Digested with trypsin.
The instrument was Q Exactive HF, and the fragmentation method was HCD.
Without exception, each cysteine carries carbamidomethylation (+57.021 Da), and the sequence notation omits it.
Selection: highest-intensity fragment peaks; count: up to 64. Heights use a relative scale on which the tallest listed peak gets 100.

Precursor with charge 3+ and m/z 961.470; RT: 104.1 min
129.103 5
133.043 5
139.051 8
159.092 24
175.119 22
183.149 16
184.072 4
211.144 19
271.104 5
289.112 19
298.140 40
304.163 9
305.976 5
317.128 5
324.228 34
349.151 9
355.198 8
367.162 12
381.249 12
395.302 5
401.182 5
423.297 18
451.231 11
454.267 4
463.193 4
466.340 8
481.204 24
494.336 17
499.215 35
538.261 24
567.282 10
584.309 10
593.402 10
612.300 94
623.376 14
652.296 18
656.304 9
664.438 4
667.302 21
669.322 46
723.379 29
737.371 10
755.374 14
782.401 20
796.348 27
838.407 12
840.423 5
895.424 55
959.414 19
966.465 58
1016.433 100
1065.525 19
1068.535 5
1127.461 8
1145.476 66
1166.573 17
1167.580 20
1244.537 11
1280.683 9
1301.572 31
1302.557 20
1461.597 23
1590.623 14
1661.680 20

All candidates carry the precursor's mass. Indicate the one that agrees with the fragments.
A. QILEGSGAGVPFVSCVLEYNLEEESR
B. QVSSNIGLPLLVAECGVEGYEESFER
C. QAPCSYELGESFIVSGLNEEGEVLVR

B
Number of matched b and y ions: 1 for A, 14 for B and 1 for C.

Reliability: 0.99
Assignments: y1 = 175.12, y2 = 304.16, y3 = 451.23, y4 = 538.26, y5 = 667.30, y6 = 796.35, y7 = 959.41, y8 = 1016.43, y9 = 1145.48, y10 = 1244.54, y11 = 1301.57, y12 = 1461.60, y13 = 1590.62, y14 = 1661.68, y9-18 = 1127.46, b3-17 = 298.14, b5-17 = 499.22, b6-17 = 612.30, b7-17 = 669.32, b8-17 = 782.40, internal-LP-28 = 183.15, internal-LP = 211.14, internal-CGV = 317.13, internal-LPL = 324.23, internal-IGLP = 381.25, internal-PLLV = 423.30, internal-PLLVA = 494.34, internal-PLLVAE = 623.38, imm C(cam) = 133.04